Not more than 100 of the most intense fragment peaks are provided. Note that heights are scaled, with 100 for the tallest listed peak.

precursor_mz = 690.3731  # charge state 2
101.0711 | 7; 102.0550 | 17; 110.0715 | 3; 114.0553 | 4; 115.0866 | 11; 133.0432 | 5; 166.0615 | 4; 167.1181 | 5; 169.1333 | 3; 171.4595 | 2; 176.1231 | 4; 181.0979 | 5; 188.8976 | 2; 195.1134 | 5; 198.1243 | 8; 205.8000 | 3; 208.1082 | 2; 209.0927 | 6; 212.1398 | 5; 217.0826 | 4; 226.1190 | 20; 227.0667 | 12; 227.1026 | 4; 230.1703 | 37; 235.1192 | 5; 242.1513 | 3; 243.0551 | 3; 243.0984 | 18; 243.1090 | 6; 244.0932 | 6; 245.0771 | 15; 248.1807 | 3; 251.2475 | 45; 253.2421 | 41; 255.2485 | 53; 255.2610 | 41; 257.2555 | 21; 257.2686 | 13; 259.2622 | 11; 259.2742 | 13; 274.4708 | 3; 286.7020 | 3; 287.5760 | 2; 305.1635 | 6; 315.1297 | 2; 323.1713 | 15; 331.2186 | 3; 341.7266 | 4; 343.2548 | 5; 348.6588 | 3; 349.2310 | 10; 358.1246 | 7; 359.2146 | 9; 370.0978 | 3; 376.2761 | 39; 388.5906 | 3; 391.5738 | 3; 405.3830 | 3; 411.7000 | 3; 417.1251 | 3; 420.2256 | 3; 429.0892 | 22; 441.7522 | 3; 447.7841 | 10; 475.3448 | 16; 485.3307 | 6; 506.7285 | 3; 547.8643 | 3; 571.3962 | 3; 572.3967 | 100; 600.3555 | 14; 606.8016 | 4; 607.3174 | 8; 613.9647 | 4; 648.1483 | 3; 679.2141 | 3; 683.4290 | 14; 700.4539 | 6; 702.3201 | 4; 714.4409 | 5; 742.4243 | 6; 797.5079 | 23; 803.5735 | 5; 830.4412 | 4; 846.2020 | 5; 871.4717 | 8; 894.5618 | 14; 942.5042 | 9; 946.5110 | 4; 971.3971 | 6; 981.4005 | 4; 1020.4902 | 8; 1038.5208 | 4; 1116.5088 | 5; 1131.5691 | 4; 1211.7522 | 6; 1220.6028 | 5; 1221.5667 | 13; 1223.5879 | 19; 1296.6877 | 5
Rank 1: (ac)-AEDQPPQPVK(tmt)
Certainty: 0.99
Molecular formula: C58[13C]4H99N14[15N]O20
Calculated mass: 1378.7295 Da
Precursor mass error: +1.5 ppm
Cleavages seen: 9 of 9
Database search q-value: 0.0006
Precursor neutral mass: 1378.732 Da
Order not shown by the fragments: none
Identified fragments:
101.0711 Imm-Q
102.0550 Imm-E
114.0553 b1
230.1703 intact tag
243.0984 b2
323.1713 internal QPP
358.1246 b3
376.2761 y1
420.2256 internal PPQP
447.7841 y6(2+)
475.3448 y2
572.3967 y3
683.4290 y4-NH3
700.4539 y4
797.5079 y5
894.5618 y6

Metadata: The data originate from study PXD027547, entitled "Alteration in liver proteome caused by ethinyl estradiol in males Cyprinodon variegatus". Species: Cyprinodon variegatus. Recorded for this sample: run type: fraction series; material: liver; sex: male; TMT mix: 5 ethinyl estradiol 100 ng/L pools and 5 solvent control (DMSO) pools; time: 7 days exposure. The proteins underwent trypsin digestion. Instrument | LTQ Orbitrap Elite.